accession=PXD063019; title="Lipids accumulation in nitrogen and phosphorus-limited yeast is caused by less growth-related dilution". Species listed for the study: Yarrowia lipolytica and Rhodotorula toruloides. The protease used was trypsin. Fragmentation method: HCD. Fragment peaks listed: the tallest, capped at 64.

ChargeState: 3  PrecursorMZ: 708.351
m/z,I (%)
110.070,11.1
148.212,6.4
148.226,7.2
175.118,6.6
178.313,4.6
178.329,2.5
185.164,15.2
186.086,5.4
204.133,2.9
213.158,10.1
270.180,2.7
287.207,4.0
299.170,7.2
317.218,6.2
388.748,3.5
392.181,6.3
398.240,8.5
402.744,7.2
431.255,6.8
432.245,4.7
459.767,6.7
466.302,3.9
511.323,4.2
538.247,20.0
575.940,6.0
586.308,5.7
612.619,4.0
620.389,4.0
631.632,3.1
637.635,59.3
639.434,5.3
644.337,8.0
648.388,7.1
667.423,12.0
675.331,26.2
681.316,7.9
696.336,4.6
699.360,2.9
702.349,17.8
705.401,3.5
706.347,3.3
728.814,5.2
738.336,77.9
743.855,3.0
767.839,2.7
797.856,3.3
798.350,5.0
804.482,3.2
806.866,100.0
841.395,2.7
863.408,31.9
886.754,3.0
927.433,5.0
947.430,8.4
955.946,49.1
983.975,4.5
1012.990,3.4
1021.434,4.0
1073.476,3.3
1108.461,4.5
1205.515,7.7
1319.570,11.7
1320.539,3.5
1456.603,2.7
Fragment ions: no ion series assigned
Proposed peptides: unknown